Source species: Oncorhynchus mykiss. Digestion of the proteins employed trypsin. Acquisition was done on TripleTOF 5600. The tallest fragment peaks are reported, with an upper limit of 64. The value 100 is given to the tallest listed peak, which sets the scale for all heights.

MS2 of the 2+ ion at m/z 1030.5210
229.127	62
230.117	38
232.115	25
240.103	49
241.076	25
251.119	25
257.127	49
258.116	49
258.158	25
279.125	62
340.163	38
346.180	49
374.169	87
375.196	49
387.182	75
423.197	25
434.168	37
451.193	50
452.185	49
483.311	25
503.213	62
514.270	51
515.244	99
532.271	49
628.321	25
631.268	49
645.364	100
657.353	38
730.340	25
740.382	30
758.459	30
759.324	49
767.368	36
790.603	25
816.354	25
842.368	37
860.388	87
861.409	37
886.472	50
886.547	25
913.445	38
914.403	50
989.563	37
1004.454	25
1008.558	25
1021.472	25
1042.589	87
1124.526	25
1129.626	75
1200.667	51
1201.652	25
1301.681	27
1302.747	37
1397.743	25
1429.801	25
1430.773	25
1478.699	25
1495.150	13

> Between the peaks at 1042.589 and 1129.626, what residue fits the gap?
Gap: 87.037 | Match: serine (S) | Residue mass: 87.032

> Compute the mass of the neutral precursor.
The neutral mass is 2059.027 Da, from (m/z − 1.00728) × 2.

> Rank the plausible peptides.
[-17.0265]-QYVEQQTASGVQLIQQEK - 99%

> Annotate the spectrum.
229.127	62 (unassigned)
230.117	38 (unassigned)
232.115	25 (unassigned)
240.103	49 (unassigned)
241.076	25 (unassigned)
251.119	25 (unassigned)
257.127	49 (unassigned)
258.116	49 (unassigned)
258.158	25 (unassigned)
279.125	62 (unassigned)
340.163	38 (unassigned)
346.180	49 (a3)
374.169	87 (b3)
375.196	49 (unassigned)
387.182	75 (y3-NH3)
423.197	25 (unassigned)
434.168	37 (unassigned)
451.193	50 (unassigned)
452.185	49 (unassigned)
483.311	25 (unassigned)
503.213	62 (b4)
514.270	51 (y4-H2O)
515.244	99 (y4-NH3)
532.271	49 (y4)
628.321	25 (y5-NH3)
631.268	49 (b5)
645.364	100 (y5)
657.353	38 (unassigned)
730.340	25 (unassigned)
740.382	30 (unassigned)
758.459	30 (unassigned)
759.324	49 (b6)
767.368	36 (unassigned)
790.603	25 (unassigned)
816.354	25 (unassigned)
842.368	37 (b7-H2O)
860.388	87 (b7)
861.409	37 (unassigned)
886.472	50 (unassigned)
886.547	25 (unassigned)
913.445	38 (unassigned)
914.403	50 (b8-NH3)
989.563	37 (unassigned)
1004.454	25 (unassigned)
1008.558	25 (unassigned)
1021.472	25 (unassigned)
1042.589	87 (y9)
1124.526	25 (unassigned)
1129.626	75 (y10)
1200.667	51 (y11)
1201.652	25 (unassigned)
1301.681	27 (y12)
1302.747	37 (unassigned)
1397.743	25 (unassigned)
1429.801	25 (unassigned)
1430.773	25 (unassigned)
1478.699	25 (unassigned)
1495.150	13 (unassigned)

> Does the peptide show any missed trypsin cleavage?
No.

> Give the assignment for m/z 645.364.
m/z 645.364 is identified as y5, representing the last 5 residues (IQQEK), charge 1+.

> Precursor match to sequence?
Theoretical m/z = 1030.5184, thus error = +2.5 ppm.

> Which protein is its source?
Probable serine carboxypeptidase CPVL (cpvl, A0A8C7LQ91), residues 271 to 288.